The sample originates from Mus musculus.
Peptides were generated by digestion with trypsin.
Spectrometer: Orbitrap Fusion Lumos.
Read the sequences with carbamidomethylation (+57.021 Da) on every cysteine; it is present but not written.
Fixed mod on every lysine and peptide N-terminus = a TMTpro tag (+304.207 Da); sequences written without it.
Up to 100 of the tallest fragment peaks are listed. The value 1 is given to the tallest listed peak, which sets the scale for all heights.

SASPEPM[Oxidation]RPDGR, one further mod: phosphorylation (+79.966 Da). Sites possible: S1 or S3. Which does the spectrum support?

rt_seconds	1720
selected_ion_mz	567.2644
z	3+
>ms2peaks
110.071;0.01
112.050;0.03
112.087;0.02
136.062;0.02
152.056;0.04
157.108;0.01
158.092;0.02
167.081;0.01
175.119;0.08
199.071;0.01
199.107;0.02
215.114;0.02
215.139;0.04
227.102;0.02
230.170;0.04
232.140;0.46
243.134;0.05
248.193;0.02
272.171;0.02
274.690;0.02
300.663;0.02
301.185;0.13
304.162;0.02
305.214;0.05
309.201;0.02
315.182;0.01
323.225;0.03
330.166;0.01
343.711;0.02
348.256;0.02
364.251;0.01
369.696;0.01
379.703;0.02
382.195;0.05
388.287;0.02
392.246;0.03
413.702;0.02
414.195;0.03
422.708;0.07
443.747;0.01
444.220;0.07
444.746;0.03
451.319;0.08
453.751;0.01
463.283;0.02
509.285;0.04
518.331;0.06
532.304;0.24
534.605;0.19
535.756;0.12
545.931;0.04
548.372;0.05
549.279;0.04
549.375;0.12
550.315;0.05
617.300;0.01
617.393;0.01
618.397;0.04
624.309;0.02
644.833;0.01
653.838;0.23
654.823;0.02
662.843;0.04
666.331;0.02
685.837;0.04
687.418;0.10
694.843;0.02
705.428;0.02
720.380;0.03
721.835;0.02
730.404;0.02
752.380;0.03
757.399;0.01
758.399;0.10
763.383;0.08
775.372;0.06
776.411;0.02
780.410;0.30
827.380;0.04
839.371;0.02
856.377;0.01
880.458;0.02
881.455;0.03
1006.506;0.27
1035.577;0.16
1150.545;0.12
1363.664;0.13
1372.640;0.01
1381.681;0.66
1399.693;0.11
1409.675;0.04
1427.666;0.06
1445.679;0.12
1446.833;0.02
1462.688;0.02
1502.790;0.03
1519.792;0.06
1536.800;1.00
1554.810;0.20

Putting the modification on S3 matches b1 at 392.246 and b2 at 463.283; putting it on S1 does not. S3 carries the modification: SAS[Phospho]PEPM[Oxidation]RPDGR.

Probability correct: 0.99
Assigned peaks: 232.140 = y2, 780.410 = y7-CH4SO, 1006.506 = y9-CH4SO, 532.304 = b3-H3PO4, 534.605 = precursor-H3PO4+++, 535.756 = y9++, 758.399 = b5-H3PO4, 175.119 = y1, 422.708 = y7++, 444.220 = y4, 305.214 = whole tag, 545.931 = precursor-CH4SO+++, 685.837 = b10-H3PO4++, 827.380 = y7-NH3, 392.246 = b1, 414.195 = y7-NH3++, 215.114 = y2-NH3, 158.092 = y1-NH3, 463.283 = b2, 112.087 = imm. R-NH3, 300.663 = y5++, 413.702 = y7-H2O++, 364.251 = a1, 157.108 = y1-H2O, 856.377 = b5